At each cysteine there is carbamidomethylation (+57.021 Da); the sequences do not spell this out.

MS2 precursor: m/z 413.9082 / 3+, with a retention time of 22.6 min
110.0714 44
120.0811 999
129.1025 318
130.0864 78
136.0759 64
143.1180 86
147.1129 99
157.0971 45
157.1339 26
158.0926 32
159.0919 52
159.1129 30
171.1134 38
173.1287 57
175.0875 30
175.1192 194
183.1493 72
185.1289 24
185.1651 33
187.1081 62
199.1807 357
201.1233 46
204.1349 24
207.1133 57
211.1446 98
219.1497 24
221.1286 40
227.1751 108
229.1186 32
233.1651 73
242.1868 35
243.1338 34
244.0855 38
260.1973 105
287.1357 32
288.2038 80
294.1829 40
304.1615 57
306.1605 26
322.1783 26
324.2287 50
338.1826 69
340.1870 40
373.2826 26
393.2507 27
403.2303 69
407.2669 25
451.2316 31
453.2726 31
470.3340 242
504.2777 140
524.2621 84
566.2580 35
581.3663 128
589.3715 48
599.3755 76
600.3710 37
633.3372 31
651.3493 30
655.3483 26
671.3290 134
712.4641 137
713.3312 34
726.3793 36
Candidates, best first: {"KLVTFFTVER": "99%"}
PTMs: none | Chemical formula: C59H94N14O15 | Theoretical neutral mass: 1238.7023 Da | Explained intensity: 32% | Backbone bonds with an ion: 6 of 9
Peak annotations: 120.0811 imm. F | 158.0926 y1-NH3 | 175.1192 y1 | 242.1868 b2 | 287.1357 y2-NH3 | 304.1615 y2 | 324.2287 b3-NH3 | 403.2303 y3 | 504.2777 y4 | 589.3715 b5 | 633.3372 y5-H2O | 651.3493 y5

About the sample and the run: Protein digestion was performed with trypsin. The spectra were recorded on Q Exactive.